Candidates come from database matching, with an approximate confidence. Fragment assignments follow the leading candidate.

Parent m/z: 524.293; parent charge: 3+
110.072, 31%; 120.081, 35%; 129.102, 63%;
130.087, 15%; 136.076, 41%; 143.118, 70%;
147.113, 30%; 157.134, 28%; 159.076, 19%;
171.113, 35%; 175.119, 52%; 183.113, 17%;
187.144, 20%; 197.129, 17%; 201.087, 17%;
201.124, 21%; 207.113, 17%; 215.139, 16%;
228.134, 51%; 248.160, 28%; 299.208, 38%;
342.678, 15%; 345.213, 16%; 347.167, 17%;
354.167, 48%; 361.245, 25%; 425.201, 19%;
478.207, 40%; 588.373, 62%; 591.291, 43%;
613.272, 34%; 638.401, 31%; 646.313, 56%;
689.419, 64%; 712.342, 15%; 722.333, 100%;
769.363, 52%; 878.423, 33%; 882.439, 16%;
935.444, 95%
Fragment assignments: 147.113: y1, 248.160: y2, 361.245: y3, 588.373: y6, 689.419: y7, 345.213: y7(2+), 613.272: b5, 712.342: b6, 769.363: b7, 882.439: b8, 129.102: y1-H2O, 130.087: y1-NH3, 110.072: imm(H), 120.081: imm(F)
Putative IDs:
1) AFHEQVGITGAVLTK, 0.99
Calculated monoisotopic mass: 1569.8515 Da
Matched intensity: 34%
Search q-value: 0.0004
Measured neutral mass: 1569.857 Da
Further peaks fit a co-eluting peptide: LGGVMIMGDR/2 at m/z 524.77, with 171.113: b2, 175.119: y1, 228.134: b3, 347.167: y3, 478.207: y4, 591.291: y5, 722.333: y6, 878.423: y8, 935.444: y9

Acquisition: Protease: trypsin. Instrument: Q Exactive, HCD.